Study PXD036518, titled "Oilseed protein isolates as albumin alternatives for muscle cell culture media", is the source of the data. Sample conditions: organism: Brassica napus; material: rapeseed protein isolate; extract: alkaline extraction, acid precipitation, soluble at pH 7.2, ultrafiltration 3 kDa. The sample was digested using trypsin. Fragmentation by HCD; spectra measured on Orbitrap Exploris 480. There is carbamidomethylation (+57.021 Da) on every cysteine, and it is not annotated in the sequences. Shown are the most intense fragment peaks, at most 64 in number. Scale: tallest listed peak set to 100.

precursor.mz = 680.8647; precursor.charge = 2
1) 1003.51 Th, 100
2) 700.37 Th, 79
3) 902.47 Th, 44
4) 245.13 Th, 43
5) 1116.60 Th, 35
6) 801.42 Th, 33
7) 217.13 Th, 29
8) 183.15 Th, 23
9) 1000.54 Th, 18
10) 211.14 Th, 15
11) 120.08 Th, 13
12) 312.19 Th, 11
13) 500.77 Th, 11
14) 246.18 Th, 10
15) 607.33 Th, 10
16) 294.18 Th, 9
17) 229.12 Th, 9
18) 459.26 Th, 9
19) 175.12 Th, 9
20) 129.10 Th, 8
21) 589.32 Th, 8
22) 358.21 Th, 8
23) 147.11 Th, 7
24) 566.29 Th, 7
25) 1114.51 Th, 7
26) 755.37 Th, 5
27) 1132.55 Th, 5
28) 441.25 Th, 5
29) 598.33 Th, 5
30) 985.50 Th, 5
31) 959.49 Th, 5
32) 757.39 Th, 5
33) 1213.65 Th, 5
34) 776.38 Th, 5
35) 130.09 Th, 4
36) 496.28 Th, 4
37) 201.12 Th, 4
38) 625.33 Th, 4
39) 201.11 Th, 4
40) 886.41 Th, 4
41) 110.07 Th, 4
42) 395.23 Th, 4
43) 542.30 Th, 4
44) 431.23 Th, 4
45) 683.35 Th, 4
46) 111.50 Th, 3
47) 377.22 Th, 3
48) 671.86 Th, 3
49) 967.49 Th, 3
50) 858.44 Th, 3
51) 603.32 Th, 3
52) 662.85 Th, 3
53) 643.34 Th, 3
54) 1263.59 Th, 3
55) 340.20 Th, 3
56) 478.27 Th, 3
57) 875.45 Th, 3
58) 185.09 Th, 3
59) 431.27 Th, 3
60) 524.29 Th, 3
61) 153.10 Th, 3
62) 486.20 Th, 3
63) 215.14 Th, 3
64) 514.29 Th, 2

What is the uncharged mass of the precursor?
With 1.00728 as the proton mass, (m/z − 1.00728) × 2 = 1359.715 Da.

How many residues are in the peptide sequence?
13 amino acid residues.

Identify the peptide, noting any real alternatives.
1. FPITTTPTAGAQR (almost certain, 99%)

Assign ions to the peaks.
imm F 120.08
y1 175.12
internal-PI-CO 183.15
internal-PI 211.14
internal-IT 215.14
a2 217.13
b2 245.13
internal-PIT-H2O 294.18
internal-PIT 312.19
b3-H2O 340.20
b3 358.21
y4 431.23
a4 431.27
b4-H2O 441.25
b4 459.26
internal-PITTT 514.29
b5-H2O 542.30
y12-H2O 2+ 598.33
y6 603.32
y12 2+ 607.33
b6-H2O 643.34
p-H2O 2+ 671.86
y7-NH3 683.35
y7 700.37
y8 801.42
y9 902.47
y10-H2O 985.50
y10 1003.51
y11 1116.60
y12 1213.65

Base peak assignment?
Ion y10 is the peak at m/z 1003.51: the last 10 residues (TTTPTAGAQR), charge 1+.

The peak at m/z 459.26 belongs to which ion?
The identity of the m/z 459.26 peak is b4: the first 4 residues (FPIT), charge 1+.

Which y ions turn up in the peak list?
y1, y4, y6, y7, y8, y9, y10, y11 and y12.